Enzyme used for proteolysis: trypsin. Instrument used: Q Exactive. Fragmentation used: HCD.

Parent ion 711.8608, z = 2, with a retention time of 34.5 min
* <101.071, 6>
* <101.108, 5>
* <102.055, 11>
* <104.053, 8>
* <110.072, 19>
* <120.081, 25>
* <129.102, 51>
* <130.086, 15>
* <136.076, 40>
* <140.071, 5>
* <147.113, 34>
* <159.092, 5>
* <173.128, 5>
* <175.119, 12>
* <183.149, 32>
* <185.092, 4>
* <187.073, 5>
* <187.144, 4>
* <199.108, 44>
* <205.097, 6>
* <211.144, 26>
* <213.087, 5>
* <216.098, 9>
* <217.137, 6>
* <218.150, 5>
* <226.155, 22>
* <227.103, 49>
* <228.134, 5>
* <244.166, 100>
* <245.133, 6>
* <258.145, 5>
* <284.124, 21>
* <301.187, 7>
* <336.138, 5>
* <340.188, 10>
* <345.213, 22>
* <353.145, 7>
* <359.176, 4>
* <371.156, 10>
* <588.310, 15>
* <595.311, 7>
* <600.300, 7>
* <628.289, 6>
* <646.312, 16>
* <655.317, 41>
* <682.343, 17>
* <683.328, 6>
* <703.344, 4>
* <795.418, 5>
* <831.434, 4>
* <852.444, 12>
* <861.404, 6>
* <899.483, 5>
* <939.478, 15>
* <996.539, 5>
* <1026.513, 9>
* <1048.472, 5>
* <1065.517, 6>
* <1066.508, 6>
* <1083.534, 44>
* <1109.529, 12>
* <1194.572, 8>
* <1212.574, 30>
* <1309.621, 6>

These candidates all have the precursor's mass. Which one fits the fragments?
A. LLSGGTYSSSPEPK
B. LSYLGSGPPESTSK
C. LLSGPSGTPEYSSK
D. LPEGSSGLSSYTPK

It is D, LPEGSSGLSSYTPK. b and y ions matched to peaks: 5 for A, 3 for B, 5 for C and 16 for D.

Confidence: firm
Ion assignments:
m/z 244.166: y2
m/z 129.102: y1-H2O
m/z 227.103: int. PE
m/z 1083.534: y11
m/z 199.108: int. TP
m/z 655.317: y13++
m/z 136.076: immonium Y
m/z 147.113: y1
m/z 183.149: a2
m/z 1212.574: y12
m/z 211.144: b2
m/z 345.213: y3
m/z 226.155: y2-H2O
m/z 284.124: int. PEG
m/z 682.343: y6
m/z 646.312: y13-H2O++
m/z 130.086: y1-NH3
m/z 939.478: y9
m/z 852.444: y8
m/z 102.055: immonium E
m/z 340.188: b3
m/z 371.156: int. PEGS
m/z 1026.513: y10
m/z 1194.572: y12-H2O
m/z 595.311: y5
m/z 600.300: a7
m/z 628.289: b7
m/z 1066.508: y11-NH3
m/z 1309.621: y13
m/z 1065.517: y11-H2O
m/z 101.108: immonium K
m/z 187.073: int. EG
m/z 795.418: y7
m/z 258.145: int. SGL
m/z 703.344: precursor-NH3++